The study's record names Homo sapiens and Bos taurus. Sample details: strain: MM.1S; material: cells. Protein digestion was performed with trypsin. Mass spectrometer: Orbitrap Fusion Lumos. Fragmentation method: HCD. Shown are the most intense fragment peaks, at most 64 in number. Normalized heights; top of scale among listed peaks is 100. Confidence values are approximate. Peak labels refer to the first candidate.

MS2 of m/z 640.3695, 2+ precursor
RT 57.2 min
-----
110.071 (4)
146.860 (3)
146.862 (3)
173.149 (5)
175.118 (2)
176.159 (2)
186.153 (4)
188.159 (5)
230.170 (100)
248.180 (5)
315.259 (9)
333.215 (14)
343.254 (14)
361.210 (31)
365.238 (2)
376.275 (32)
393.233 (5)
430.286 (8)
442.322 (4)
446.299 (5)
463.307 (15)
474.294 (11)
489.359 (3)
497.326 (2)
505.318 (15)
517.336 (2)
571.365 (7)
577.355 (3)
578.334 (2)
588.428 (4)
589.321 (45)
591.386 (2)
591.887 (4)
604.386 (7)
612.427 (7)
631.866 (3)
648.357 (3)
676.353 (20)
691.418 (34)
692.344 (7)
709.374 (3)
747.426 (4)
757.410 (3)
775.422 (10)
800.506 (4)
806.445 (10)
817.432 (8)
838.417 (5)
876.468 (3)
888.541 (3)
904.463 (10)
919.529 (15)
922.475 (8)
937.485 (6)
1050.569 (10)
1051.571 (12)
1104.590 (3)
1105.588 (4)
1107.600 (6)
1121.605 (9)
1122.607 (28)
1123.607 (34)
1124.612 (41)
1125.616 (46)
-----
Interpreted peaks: 230.17 = whole tag, 333.22 = a(1), 361.21 = b(1), 376.28 = y(1), 446.30 = a(2), 474.29 = b(2), 505.32 = y(2), 589.32 = b(3), 604.39 = y(3), 648.36 = a(4), 676.35 = b(4), 691.42 = y(4), 747.43 = a(5), 757.41 = b(5)-H2O, 775.42 = b(5), 806.45 = y(5), 876.47 = a(6), 904.46 = b(6), 919.53 = y(6)
Proposed sequence: [+229.1629]-MLDSVEK[+229.1629] - confident, 99%
Mods: a TMT 6/10/11-plex tag on the N-terminus and a TMT 6/10/11-plex tag on K7
Calculated monoisotopic mass: 1278.7259 Da
Precursor error: -1.1 ppm
Explained intensity: 50%
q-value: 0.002
Organism: Homo sapiens
Neutral mass: 1278.724 Da